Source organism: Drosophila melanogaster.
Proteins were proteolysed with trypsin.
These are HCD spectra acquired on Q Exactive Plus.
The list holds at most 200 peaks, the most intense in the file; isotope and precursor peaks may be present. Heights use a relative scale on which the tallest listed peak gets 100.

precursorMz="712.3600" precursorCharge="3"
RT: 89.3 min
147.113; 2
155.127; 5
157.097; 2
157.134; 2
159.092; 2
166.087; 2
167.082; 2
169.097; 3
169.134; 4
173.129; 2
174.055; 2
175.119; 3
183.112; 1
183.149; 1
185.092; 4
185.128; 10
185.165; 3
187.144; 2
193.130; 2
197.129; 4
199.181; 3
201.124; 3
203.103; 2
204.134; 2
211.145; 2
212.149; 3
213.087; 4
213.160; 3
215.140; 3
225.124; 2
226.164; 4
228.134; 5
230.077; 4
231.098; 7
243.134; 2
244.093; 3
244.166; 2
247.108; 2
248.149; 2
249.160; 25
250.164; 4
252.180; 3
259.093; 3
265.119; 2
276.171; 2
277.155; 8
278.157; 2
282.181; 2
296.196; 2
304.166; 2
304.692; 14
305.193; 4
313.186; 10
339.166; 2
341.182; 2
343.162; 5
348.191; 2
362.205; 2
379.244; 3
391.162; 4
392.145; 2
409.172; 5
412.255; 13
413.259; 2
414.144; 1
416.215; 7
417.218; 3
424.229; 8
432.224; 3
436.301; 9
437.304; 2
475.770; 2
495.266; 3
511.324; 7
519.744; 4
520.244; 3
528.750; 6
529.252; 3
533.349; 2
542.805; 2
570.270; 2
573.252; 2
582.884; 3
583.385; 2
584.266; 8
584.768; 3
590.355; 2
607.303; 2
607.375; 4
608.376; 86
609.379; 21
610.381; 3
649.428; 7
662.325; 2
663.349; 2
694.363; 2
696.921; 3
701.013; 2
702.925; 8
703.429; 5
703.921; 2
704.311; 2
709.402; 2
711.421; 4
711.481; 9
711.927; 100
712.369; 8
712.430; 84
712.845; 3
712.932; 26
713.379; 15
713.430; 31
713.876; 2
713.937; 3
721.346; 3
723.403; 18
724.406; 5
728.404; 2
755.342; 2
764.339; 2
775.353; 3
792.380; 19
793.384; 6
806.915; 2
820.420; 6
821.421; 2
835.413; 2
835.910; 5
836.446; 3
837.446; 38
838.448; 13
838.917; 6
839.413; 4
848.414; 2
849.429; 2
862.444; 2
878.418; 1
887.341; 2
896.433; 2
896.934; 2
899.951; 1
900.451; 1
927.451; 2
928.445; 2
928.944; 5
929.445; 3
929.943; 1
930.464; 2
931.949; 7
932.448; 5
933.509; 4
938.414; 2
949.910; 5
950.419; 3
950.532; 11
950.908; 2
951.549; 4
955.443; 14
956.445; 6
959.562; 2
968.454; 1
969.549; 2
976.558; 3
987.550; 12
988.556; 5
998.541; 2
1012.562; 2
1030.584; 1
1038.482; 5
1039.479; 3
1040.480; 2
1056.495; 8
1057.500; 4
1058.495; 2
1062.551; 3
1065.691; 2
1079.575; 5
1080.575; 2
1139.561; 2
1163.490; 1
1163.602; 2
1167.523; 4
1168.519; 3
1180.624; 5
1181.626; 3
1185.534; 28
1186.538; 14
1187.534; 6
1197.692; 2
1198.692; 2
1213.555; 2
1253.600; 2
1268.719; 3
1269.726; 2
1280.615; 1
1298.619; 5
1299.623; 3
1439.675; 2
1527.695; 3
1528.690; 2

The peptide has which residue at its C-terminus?
Arginine, i.e. R.

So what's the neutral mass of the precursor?
Mass (neutral) 2134.058 Da, computed as (m/z − 1.00728) × 3.

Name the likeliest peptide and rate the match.
K[Label:13C(6)15N(2)]EIC[Nethylmaleimide]NAYTELNDPVVQR[Label:13C(6)15N(4)]
Certainty: 0.99
Alternatives: none found

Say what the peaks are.
608.376 y5
837.446 y7
1185.534 b9
609.379 y5 iso1
792.380 b6
723.403 y6
1186.538 b9 iso1
304.692 y5²⁺
955.443 b7
838.448 y7 iso1
412.255 y3
950.532 y8
313.186 y2
185.128 y1
1056.495 b8
584.266 b9-H2O²⁺
231.098 internal-TE
511.324 y4
793.384 b6 iso1
528.750 b8²⁺
956.445 b7 iso1
820.420 y7-NH3
1187.534 b9 iso2
228.134 internal-LN
724.406 y6 iso1
1079.575 y9
1038.482 b8-H2O
1180.624 y10
343.162 internal-LND
1298.619 b10
933.509 y8-NH3
213.087 internal-DP
185.092 internal-DP-CO
519.744 b8-H2O²⁺
1167.523 b9-H2O
197.129 internal-PV
230.077 internal-ND
305.193 y5²⁺ iso1
169.134 internal-PV-CO
1057.500 b8 iso1
1039.479 b8-H2O iso1
584.768 b9-H2O²⁺ iso1
721.346 b5
610.381 y5 iso2
775.353 b6-NH3
1299.623 b10 iso1
215.140 internal-EI-CO
1527.695 b12
379.244 b3
1181.626 y10 iso1
520.244 b8-H2O²⁺ iso1
1062.551 y9-NH3
1168.519 b9-H2O iso1
529.252 b8²⁺ iso1
1528.690 b12 iso1
247.108 internal-YT-H2O
1080.575 y9 iso1
938.414 b7-NH3
927.451 a7
362.205 y6²⁺
704.311 b5-NH3
1163.602 y10-NH3
157.097 y2²⁺
755.342 b12-H2O²⁺
248.149 b2-H2O
243.134 internal-EI
413.259 y3 iso1
821.421 y7-NH3 iso1
607.303 b4
296.196 internal-PVV
225.124 internal-EI-H2O
475.770 y8²⁺
265.119 internal-YT
1040.480 b8-H2O iso2
203.103 internal-TE-CO
1058.495 b8 iso2
414.144 internal-C[Nethylmaleimide]NA
1280.615 b10-H2O

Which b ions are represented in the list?
b3, b4, b5, b6, b7, b8, b9, b10 and b12.